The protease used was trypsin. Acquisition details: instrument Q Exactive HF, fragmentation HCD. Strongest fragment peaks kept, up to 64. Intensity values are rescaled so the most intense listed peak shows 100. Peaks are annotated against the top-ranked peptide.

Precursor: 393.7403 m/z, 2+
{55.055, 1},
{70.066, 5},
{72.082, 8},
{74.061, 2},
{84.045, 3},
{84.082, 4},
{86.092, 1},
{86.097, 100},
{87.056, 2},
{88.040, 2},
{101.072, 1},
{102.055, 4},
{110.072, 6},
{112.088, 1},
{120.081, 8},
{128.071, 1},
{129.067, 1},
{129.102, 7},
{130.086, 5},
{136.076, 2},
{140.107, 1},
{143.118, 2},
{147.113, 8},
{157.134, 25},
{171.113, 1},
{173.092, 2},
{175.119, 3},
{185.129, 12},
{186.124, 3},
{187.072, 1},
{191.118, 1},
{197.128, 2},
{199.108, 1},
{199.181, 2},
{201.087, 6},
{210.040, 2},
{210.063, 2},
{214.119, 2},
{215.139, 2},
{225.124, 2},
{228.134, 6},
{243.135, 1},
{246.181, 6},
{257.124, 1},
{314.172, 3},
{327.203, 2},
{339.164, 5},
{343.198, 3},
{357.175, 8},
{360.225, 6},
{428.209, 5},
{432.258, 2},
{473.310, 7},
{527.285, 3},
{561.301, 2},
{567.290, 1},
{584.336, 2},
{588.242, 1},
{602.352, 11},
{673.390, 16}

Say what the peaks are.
{"y(1)": 147.113, "y(2)": 246.181, "y(3)": 360.225, "y(4)": 473.310, "y(5)": 602.352, "y(6)": 673.390, "b(2)": 185.129, "b(3)": 314.172, "y(1)-H2O": 129.102, "y(1)-NH3": 130.086, "y(3)-NH3": 343.198, "y(5)-H2O": 584.336, "a(2)": 157.134, "internal-AE-CO": 173.092, "internal-NV-CO": 186.124, "internal-AE": 201.087, "internal-NV": 214.119, "internal-EL-CO": 215.139, "internal-EL-H2O": 225.124, "internal-LN": 228.134, "internal-EL": 243.135, "internal-LNV": 327.203, "internal-ELN-H2O": 339.164, "internal-ELN": 357.175, "imm V": 72.082, "imm E-H2O": 84.045, "imm K-NH3": 84.082, "imm L/I": 86.097, "imm N": 87.056, "imm E": 102.055}

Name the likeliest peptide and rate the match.
LAELNVK - firm, 99%